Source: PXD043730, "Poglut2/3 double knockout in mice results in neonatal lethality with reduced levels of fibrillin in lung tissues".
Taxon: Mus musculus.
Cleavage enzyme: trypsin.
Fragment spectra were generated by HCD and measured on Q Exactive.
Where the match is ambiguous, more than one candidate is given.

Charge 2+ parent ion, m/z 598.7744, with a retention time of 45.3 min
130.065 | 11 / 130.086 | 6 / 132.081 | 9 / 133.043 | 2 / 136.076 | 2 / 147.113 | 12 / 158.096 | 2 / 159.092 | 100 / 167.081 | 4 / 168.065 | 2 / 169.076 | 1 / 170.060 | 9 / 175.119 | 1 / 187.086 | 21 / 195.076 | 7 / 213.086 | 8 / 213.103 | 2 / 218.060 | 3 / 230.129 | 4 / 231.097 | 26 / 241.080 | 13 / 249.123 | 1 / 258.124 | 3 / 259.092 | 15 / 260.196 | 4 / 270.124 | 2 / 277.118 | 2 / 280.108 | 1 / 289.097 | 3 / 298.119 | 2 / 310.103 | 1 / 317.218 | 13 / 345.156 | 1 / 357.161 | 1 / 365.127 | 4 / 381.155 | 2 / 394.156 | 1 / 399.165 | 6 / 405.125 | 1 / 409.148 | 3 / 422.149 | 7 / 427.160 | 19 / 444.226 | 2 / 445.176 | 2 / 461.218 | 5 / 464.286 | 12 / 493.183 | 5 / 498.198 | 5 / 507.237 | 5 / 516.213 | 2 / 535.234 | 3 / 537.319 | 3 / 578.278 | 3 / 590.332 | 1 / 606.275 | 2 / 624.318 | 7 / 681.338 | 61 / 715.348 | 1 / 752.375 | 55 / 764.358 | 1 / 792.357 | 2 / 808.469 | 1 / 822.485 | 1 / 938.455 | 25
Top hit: EEWAGC[+57.0215]FGIK
Probability: 0.99
Competing matches: none
Modified residues: carbamidomethylation on C6
Monoisotopic mass: 1195.5332 Da
Matched intensity: 74%
Cleavages seen: 8 of 9
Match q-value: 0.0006
Protein's organism: Mus musculus
Specificity: one end was not made by the enzyme
Order not fixed by the main ion series: none
Peak labels:
130.065 | 11 = unassigned / 130.086 | 6 = y_1-NH3 / 132.081 | 9 = unassigned / 133.043 | 2 = Imm-C(cam) / 136.076 | 2 = unassigned / 147.113 | 12 = y_1 / 158.096 | 2 = unassigned / 159.092 | 100 = Imm-W / 167.081 | 4 = unassigned / 168.065 | 2 = unassigned / 169.076 | 1 = unassigned / 170.060 | 9 = unassigned / 175.119 | 1 = unassigned / 187.086 | 21 = unassigned / 195.076 | 7 = unassigned / 213.086 | 8 = unassigned / 213.103 | 2 = unassigned / 218.060 | 3 = int. GC[+57.0215] / 230.129 | 4 = int. WA-CO / 231.097 | 26 = a_2 / 241.080 | 13 = b_2-H2O / 249.123 | 1 = unassigned / 258.124 | 3 = int. WA / 259.092 | 15 = b_2 / 260.196 | 4 = y_2 / 270.124 | 2 = unassigned / 277.118 | 2 = unassigned / 280.108 | 1 = unassigned / 289.097 | 3 = int. AGC[+57.0215] / 298.119 | 2 = unassigned / 310.103 | 1 = unassigned / 317.218 | 13 = y_3 / 345.156 | 1 = unassigned / 357.161 | 1 = unassigned / 365.127 | 4 = int. GC[+57.0215]F / 381.155 | 2 = unassigned / 394.156 | 1 = unassigned / 399.165 | 6 = unassigned / 405.125 | 1 = unassigned / 409.148 | 3 = unassigned / 422.149 | 7 = int. GC[+57.0215]FG / 427.160 | 19 = b_3-H2O / 444.226 | 2 = unassigned / 445.176 | 2 = b_3 / 461.218 | 5 = y_8-NH3²⁺ / 464.286 | 12 = y_4 / 493.183 | 5 = unassigned / 498.198 | 5 = b_4-H2O / 507.237 | 5 = unassigned / 516.213 | 2 = b_4 / 535.234 | 3 = unassigned / 537.319 | 3 = unassigned / 578.278 | 3 = unassigned / 590.332 | 1 = unassigned / 606.275 | 2 = unassigned / 624.318 | 7 = y_5 / 681.338 | 61 = y_6 / 715.348 | 1 = unassigned / 752.375 | 55 = y_7 / 764.358 | 1 = unassigned / 792.357 | 2 = unassigned / 808.469 | 1 = unassigned / 822.485 | 1 = unassigned / 938.455 | 25 = y_8